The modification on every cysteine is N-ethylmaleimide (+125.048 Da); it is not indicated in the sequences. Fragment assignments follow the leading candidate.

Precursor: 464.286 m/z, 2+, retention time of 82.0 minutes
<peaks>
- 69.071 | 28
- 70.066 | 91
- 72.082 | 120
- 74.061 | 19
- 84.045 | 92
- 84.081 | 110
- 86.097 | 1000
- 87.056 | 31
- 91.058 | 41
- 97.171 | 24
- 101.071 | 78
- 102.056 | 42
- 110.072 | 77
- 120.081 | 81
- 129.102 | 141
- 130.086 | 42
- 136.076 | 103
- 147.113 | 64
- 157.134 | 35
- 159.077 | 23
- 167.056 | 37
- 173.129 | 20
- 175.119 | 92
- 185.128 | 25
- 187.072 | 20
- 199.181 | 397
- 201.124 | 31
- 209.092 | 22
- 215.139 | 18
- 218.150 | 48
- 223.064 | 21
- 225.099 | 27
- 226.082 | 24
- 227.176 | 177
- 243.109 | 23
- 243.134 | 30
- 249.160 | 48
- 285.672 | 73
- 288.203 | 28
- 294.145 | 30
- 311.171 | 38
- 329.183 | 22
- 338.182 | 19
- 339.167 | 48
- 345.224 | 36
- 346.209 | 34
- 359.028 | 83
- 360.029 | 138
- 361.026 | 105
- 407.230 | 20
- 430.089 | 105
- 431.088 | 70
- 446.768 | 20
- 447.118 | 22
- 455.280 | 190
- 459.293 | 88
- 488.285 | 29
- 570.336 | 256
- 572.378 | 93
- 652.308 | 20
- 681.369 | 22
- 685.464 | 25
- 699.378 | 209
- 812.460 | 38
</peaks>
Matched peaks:
- 147.11: y1
- 218.15: y2
- 346.21: y3
- 459.29: y4
- 572.38: y5
- 685.46: y6
- 243.11: b2
- 129.10: y1-18
- 130.09: y1-17
- 201.12: y2-17
- 329.18: y3-17
- 225.10: b2-18
- 226.08: b2-17
- 338.18: b3-18
- 339.17: b3-17
- 101.07: a1
- 455.28: precursor-18^2
- 84.05: Q-17 immonium
- 84.08: K-17 immonium
- 86.10: L/I immonium
- 87.06: N immonium
Peptide: QNILLQAK
Certainty: very strong
Runners-up: none in contention
Modifications: none | Elemental formula: C41H74N12O12 | Theoretical neutral mass: 926.5549 Da | Bonds covered: 6 of 7 | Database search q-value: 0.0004 | From protein: Structural maintenance of chromosomes protein (SMC1, Q9VCD8) | Protein positions: 950-957

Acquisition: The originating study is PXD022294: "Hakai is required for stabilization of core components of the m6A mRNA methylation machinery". The material is from Drosophila melanogaster. Experimental condition: strain: S2R+; material: cells; genotype: control knockdown (lacZ dsRNA). The protease here was trypsin. Setup: Q Exactive Plus, HCD.